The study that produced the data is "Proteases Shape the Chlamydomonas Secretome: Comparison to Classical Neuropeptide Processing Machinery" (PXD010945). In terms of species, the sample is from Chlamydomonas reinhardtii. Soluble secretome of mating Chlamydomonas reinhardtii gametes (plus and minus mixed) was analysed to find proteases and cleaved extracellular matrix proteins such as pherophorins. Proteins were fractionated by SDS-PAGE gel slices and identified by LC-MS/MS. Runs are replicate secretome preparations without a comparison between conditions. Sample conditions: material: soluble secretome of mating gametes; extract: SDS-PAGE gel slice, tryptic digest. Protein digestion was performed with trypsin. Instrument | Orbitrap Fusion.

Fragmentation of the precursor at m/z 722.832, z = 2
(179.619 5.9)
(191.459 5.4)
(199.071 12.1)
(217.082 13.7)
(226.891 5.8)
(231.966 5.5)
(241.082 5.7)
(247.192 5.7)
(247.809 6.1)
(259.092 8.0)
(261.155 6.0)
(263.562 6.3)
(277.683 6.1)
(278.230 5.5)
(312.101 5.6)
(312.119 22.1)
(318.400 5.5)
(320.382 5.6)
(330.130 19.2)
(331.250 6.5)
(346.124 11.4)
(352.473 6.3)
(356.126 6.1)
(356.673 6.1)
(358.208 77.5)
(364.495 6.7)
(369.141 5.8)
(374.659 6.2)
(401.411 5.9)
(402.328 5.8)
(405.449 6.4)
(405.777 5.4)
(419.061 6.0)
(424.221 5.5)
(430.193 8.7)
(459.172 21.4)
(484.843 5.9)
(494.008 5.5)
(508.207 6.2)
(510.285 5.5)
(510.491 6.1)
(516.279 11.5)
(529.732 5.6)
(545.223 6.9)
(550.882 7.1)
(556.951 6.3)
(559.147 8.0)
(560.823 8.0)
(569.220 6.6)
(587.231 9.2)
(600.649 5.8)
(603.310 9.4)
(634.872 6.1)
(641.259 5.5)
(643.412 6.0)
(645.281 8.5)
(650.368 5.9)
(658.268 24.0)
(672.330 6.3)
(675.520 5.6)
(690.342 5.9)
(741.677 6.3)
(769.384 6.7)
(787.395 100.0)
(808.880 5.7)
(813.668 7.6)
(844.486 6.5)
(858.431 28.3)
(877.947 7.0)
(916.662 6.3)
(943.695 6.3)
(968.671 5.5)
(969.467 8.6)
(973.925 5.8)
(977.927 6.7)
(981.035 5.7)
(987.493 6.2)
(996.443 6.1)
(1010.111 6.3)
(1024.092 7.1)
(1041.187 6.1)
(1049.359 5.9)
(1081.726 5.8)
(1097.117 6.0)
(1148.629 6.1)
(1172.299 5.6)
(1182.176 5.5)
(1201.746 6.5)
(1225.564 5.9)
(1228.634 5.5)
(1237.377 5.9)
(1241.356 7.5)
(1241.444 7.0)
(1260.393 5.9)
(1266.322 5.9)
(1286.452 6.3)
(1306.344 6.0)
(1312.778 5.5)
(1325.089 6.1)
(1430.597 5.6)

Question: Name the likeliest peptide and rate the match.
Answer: (ac)-ASEEQAPSSGTPGGK (99%)

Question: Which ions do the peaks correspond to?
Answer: [(199.071, "internal-SE-H2O"), (217.082, "internal-SE"), (241.082, "internal-EE-H2O"), (259.092, "internal-EE"), (261.155, "y3"), (312.119, "b3-H2O"), (330.130, "b3"), (346.124, "internal-SEE"), (358.208, "y4"), (430.193, "internal-PSSGT"), (459.172, "b4"), (516.279, "y6"), (569.220, "b5-H2O"), (587.231, "b5"), (603.310, "y7"), (658.268, "b6"), (672.330, "y8-H2O"), (690.342, "y8"), (769.384, "y9-H2O"), (787.395, "y9"), (858.431, "y10"), (969.467, "y11-NH3")]